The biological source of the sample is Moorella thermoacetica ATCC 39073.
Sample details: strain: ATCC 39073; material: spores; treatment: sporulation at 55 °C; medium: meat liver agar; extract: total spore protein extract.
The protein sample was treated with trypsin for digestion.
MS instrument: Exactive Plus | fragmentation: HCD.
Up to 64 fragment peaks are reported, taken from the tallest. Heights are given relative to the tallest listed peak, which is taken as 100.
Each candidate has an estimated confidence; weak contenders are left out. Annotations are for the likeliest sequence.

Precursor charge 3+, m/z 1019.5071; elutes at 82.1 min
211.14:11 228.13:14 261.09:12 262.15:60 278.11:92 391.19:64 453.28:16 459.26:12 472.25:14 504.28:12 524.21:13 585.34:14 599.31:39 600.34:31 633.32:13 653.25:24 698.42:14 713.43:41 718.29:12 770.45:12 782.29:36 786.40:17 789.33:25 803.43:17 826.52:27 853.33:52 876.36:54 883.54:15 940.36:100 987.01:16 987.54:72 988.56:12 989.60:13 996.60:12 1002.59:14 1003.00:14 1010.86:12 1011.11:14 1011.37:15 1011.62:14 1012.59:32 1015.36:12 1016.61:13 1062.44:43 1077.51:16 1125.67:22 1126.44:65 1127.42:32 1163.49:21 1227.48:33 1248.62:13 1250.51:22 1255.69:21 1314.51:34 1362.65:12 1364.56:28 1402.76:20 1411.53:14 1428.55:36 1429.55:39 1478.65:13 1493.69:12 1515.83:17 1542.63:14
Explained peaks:
ion	m/z
y2	262.15
y4	524.21
y5	653.25
y6	782.29
y7	853.33
y8	940.36
y9	1126.44
y10	1227.48
y11	1314.51
y12	1428.55
b2	278.11
b3	391.19
b4	504.28
b5	633.32
b7	803.43
b12	1255.69
b13	1402.76
b14	1515.83
y6-CH4SO	718.29
y7-CH4SO	789.33
y8-CH4SO	876.36
y9-CH4SO	1062.44
y10-CH4SO	1163.49
y11-CH4SO	1250.51
y12-CH4SO	1364.56
y12-NH3	1411.53
b2-NH3	261.09
b7-NH3	786.40
internal NL	228.13
internal PGGIF	472.25
y12 isotope	1429.55
Possible identities:
#1 YNLLEGIKPGGIFLLNSTWSAEEM(ox)DSR - 0.99
PTMs: oxidation on M24
Formula: C136H210N34O44S
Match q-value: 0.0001
Protein match: Pyruvate:ferredoxin oxidoreductase (Moth_0064, Q2RMD6)
Species: Moorella thermoacetica
Residues the ladder does not order: Y1-N2, G6-I7, K8-I12, M24-D25, S26-R27